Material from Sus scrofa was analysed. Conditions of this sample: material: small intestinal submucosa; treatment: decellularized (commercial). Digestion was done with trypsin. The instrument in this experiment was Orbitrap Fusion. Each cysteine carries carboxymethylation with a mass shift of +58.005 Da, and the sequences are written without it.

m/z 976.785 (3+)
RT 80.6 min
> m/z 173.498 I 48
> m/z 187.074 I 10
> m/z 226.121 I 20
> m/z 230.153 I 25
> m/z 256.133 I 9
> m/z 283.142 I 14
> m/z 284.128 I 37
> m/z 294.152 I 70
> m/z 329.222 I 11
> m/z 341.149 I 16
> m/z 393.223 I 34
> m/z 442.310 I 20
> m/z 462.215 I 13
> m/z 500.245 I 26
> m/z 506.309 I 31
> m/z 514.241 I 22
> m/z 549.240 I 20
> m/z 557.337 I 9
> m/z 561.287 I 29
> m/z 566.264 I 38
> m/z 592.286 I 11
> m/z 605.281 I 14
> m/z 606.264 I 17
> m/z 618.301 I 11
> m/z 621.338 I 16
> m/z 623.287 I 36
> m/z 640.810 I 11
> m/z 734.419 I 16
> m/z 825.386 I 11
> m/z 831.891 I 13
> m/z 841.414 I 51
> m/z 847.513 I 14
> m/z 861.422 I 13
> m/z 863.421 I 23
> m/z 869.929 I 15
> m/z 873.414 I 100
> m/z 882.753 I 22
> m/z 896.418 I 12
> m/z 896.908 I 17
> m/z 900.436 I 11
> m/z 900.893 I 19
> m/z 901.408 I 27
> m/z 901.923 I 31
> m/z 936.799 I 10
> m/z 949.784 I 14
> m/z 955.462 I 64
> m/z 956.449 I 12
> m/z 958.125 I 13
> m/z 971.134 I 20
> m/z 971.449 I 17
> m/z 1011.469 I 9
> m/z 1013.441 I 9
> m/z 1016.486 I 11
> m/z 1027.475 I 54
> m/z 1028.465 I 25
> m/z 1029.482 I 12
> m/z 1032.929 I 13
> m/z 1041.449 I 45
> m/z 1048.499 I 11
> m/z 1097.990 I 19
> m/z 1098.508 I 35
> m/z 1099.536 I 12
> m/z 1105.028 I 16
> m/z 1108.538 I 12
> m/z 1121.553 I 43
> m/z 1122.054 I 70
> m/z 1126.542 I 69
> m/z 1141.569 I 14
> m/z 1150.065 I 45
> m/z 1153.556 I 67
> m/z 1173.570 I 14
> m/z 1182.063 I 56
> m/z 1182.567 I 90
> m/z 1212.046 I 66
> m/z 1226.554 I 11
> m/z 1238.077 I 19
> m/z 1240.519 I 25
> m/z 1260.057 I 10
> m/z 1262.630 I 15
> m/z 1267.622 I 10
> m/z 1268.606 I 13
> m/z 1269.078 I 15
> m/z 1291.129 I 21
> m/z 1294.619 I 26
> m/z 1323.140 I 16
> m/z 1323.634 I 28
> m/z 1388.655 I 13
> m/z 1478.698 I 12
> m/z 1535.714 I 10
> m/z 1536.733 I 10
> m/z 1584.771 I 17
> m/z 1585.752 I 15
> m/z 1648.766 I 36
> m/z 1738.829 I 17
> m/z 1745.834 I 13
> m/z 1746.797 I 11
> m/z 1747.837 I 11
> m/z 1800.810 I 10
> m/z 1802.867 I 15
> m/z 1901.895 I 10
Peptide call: GPEGPQGPP(ox)GHVGPP(ox)GPDECEILDIVM(ox)K
Estimated probability: 80%
Close rivals: PGEGPQGPP(ox)GHVGPP(ox)GPDECEILDIVM(ox)K, probability 10%
Measured neutral mass: 2927.333 Da
Peak annotations (best match): 294.15 = y2 | 393.22 = y3 | 506.31 = y4 | 621.34 = y5 | 734.42 = y6 | 847.51 = y7 | 1478.70 = y12 | 1535.71 = y13 | 1648.77 = y14 | 1745.83 = y15 | 873.41 = y15^2 | 1802.87 = y16 | 901.92 = y16^2 | 1901.90 = y17 | 1048.50 = y19^2 | 1105.03 = y20^2 | 1153.56 = y21^2 | 1182.06 = y22^2 | 1294.62 = y24^2 | 1323.14 = y25^2 | 284.13 = b3 | 341.15 = b4 | 566.26 = b6 | 623.29 = b7 | 1027.48 = b11 | 514.24 = b11^2 | 1126.54 = b12 | 592.29 = b13^2 | 640.81 = b14^2 | 831.89 = b18^2 | 896.42 = b19^2 | 1041.45 = b21^2 | 1097.99 = b22^2 | 1212.05 = b24^2 | 230.15 = y2-CH4SO | 329.22 = y3-CH4SO | 442.31 = y4-CH4SO | 557.34 = y5-CH4SO | 1584.77 = y14-CH4SO | 841.41 = y15-CH4SO^2 | 869.93 = y16-CH4SO^2 | 1011.47 = y18-NH3^2 | 1121.55 = y21-CH4SO^2 | 1150.07 = y22-CH4SO^2 | 1262.63 = y24-CH4SO^2 | 1291.13 = y25-CH4SO^2 | 549.24 = b6-NH3 | 605.28 = b7-H2O | 606.26 = b7-NH3 | 1108.54 = b12-H2O | 1032.93 = b21-NH3^2 | 1260.06 = b25-NH3^2 | 256.13 = a3 | 955.46 = prec-CH4SO^3 | 971.13 = prec-NH3^3 | 187.07 = internal EG | 226.12 = internal PQ | 283.14 = internal GPQ | 561.29 = internal PP(ox)GHVG | 1122.05 = y21-CH4SO^2 isotope | 1182.57 = y22^2 isotope | 1323.63 = y25^2 isotope